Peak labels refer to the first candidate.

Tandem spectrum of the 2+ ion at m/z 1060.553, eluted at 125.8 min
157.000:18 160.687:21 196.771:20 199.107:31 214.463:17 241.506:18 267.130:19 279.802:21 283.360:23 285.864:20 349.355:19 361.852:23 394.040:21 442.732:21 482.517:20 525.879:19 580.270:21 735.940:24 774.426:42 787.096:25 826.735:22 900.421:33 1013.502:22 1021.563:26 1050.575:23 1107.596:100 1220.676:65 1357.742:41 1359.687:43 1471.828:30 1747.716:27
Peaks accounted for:
774.426: y6
900.421: b8
1013.502: b9
1050.575: y8
1107.596: y9
1220.676: y10
1357.742: y11
First choice: EAQSSFLHLGYLPNQLFR
Conf.: highly likely
Runners-up: n/a
Mods: none; Calculated monoisotopic mass: 2119.0851 Da; Intensity explained: 37%; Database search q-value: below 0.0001; Source protein: ATP-dependent RNA helicase (ddx1, A0A8C4F2C2); Location: 721-738; Taxon: Dicentrarchus labrax; Measured neutral mass: 2119.091 Da

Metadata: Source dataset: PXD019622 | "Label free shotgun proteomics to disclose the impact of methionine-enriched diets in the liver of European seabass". The sample was prepared from Dicentrarchus labrax. Experimental condition: material: liver; time: 85 days of feeding. Peptides were generated by digestion with trypsin. The instrument used was Q Exactive.